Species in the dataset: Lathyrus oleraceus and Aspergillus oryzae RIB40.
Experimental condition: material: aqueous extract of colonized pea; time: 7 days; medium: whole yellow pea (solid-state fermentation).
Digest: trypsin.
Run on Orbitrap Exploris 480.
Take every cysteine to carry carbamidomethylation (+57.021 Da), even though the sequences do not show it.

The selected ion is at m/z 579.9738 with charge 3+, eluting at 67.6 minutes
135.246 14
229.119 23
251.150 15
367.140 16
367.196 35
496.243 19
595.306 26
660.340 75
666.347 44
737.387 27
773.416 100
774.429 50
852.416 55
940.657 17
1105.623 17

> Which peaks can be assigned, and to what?
367.196 = y(3) +YGK, 496.243 = y(4) +E, 595.306 = y(5) +V, 666.347 = y(6) +A, 737.387 = y(7) +A, 852.416 = y(8) +D, 660.340 = b(6), 773.416 = b(7) +L, 229.119 = internal ID

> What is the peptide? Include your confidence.
1. KPEYAALIDAAVEYGK [99%]

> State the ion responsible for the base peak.
It is b(7) at m/z 773.416: the first 7 residues (KPEYAAL), charge 1+.

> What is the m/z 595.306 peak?
What appears at m/z 595.306 is y(5), namely the last 5 residues (VEYGK), charge 1+.

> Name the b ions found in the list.
b6 and b7.